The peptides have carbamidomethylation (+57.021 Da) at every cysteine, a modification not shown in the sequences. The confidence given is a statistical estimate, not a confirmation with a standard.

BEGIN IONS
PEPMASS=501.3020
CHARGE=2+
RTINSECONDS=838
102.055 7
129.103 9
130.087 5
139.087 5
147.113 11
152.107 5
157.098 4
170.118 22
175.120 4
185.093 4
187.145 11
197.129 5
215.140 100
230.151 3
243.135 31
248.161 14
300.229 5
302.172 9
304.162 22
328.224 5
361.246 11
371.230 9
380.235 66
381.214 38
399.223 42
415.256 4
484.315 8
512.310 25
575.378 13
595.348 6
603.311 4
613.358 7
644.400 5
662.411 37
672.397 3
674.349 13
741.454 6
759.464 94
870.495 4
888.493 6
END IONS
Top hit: LEPSK(hib)ITK [90%]
Modified residues: hydroxyisobutyrylation on K5
Molecular formula: C45H80N10O15
Precursor error: +9.0 ppm
Matched intensity: 83%
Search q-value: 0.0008
Source protein: ATP synthase F(1) complex subunit alpha, mitochondrial (Atp5f1a, Q03265)
Measured neutral mass: 1000.589 Da
Stretches of unproven order: L1-E2
Annotation: {"102.055": "immonium E", "129.103": "y1-H2O+", "130.087": "y1-NH3+", "147.113": "y1+", "157.098": "internal PS-CO", "185.093": "internal PS", "215.140": "a2+", "230.151": "y2-H2O+", "243.135": "b2+", "248.161": "y2+", "300.229": "internal K(hib)I-CO", "302.172": "internal SK(hib)", "328.224": "internal K(hib)I", "361.246": "y3+", "371.230": "y6-H2O++", "380.235": "y6++", "381.214": "internal PSK(hib)-H2O", "399.223": "internal PSK(hib)", "415.256": "internal SK(hib)I", "512.310": "internal PSK(hib)I", "575.378": "y4+", "613.358": "internal PSK(hib)IT", "644.400": "y5-H2O+", "662.411": "y5+", "741.454": "y6-H2O+", "759.464": "y6+", "870.495": "y7-H2O+"}

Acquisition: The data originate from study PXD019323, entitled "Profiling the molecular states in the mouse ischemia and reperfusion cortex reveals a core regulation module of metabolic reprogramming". Sample organism: Mus musculus. The digesting enzyme was trypsin. Setup: Q Exactive Plus, HCD.